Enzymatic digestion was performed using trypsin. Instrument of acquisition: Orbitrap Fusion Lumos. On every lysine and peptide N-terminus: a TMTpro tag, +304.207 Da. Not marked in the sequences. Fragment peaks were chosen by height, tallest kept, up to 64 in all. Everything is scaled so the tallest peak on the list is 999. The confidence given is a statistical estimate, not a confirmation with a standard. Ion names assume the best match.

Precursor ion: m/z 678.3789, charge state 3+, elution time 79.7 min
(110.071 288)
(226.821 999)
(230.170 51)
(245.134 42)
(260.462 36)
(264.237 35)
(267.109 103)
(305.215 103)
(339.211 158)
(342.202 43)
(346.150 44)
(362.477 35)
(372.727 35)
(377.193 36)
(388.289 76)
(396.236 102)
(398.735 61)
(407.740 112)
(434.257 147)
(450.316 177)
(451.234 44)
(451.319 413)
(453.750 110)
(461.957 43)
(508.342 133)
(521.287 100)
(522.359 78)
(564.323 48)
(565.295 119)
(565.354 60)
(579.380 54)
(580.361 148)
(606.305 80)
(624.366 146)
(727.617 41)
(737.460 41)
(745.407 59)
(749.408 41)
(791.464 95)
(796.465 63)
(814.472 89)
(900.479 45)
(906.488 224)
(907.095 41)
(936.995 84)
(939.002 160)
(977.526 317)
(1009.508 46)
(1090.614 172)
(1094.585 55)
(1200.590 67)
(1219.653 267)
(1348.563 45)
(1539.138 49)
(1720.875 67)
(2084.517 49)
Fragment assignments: 110.071: H immonium | 245.134: ML internal | 267.109: EH internal | 305.215: cleaved tag | 339.211: y3++ | 342.202: LLD internal | 398.735: y4-H2O++ | 407.740: y4++ | 434.257: b1+ | 451.319: y1+ | 564.323: y7++ | 565.295: b2+ | 580.361: y2+ | 791.464: b4+ | 796.465: y4-H2O+ | 814.472: y4+ | 906.488: b5+ | 977.526: b6+ | 1090.614: b7+ | 1219.653: b8+
Peptide candidates: {"EMLLDAIEHPEK": "very high, 99%"}
Modifications: only the fixed ones; Precursor mass error: -0.6 ppm; Intensity explained: 47%; Cleavages seen: 10 of 11; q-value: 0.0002; Precursor neutral mass: 2032.115 Da